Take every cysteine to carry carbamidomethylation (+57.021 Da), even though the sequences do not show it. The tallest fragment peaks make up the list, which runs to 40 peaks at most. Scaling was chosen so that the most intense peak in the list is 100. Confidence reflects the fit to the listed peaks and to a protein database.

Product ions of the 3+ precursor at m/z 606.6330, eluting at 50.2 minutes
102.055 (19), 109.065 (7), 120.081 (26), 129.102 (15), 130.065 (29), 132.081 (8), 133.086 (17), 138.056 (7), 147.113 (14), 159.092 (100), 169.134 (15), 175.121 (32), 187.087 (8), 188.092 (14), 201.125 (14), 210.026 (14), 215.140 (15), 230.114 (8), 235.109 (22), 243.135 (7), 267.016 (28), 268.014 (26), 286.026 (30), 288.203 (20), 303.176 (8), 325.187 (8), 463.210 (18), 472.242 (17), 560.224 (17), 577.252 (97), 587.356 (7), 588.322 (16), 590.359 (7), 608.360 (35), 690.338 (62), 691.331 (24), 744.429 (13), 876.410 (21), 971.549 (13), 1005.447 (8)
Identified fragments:
175.121  y1
303.176  y2
463.210  y3
577.252  y4
690.338  y5
876.410  y6
1005.447  y7
215.140  b2
472.242  b4
560.224  y4-17
325.187  b3-18
230.114  int TQ
243.135  int LE
102.055  immonium E
159.092  immonium W
Peptide: LTQEVLEEWLNCQR, 99%
PTMs: only the fixed ones
Chemical formula: C78H124N22O26S
Calculated monoisotopic mass: 1816.8778 Da
Error: -0.3 ppm
Share of listed intensity explained: 51%
Bonds covered: 9 of 13
From protein: Dynein axonemal heavy chain 1 (DNAH1, Q9P2D7)
Measured neutral mass: 1816.877 Da
Residues whose order the peaks leave open: L1-T2, Q3-E4, V5-E7

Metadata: Derived from Homo sapiens. Sample conditions: material: ejaculated spermatozoa. Protein digestion was performed with trypsin. Fragmentation mode: HCD.